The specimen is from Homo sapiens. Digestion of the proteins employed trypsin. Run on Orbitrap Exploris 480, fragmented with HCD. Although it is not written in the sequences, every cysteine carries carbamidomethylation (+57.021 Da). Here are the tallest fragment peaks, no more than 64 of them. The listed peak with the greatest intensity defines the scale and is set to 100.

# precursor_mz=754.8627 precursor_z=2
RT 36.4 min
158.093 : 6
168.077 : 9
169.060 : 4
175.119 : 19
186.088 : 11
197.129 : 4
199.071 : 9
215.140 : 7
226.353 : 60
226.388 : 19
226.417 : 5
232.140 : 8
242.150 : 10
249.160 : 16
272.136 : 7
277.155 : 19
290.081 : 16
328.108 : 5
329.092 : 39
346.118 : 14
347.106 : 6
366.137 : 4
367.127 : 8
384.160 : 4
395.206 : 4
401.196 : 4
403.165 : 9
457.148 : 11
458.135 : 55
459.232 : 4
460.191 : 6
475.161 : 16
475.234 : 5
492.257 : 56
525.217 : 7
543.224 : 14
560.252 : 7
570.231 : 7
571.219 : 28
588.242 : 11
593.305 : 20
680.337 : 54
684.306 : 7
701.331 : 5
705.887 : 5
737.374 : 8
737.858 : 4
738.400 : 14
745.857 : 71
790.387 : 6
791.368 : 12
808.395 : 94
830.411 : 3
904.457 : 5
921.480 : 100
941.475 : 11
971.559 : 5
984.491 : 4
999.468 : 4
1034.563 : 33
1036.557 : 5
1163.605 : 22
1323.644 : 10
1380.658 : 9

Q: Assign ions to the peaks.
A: 158.093 [a2], 168.077 [b2-H2O], 169.060 [b2-NH3], 175.119 [y1], 186.088 [b2], 232.140 [y2], 242.150 [int IQ], 290.081 [int CE], 328.108 [b3-H2O], 329.092 [b3-NH3], 346.118 [b3], 395.206 [y3], 403.165 [int CEI], 457.148 [b4-H2O], 458.135 [b4-NH3], 475.161 [b4], 475.234 [y4-NH3], 492.257 [y4], 560.252 [a5], 570.231 [b5-H2O], 571.219 [b5-NH3], 588.242 [b5], 593.305 [y5], 680.337 [y6], 684.306 [b6-NH3], 701.331 [b6], 745.857 [p-H2O(2+)], 790.387 [y7-H2O], 791.368 [y7-NH3], 808.395 [y7], 904.457 [y8-NH3], 921.480 [y8], 1034.563 [y9], 1163.605 [y10], 1323.644 [y11], 1380.658 [y12]

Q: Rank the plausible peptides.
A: QGCEIIQSTPYGR
Probability: 99%
Alternatives: nothing close

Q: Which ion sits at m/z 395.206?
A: The peak at m/z 395.206 belongs to y3, i.e. the last 3 residues (YGR), charge 1+.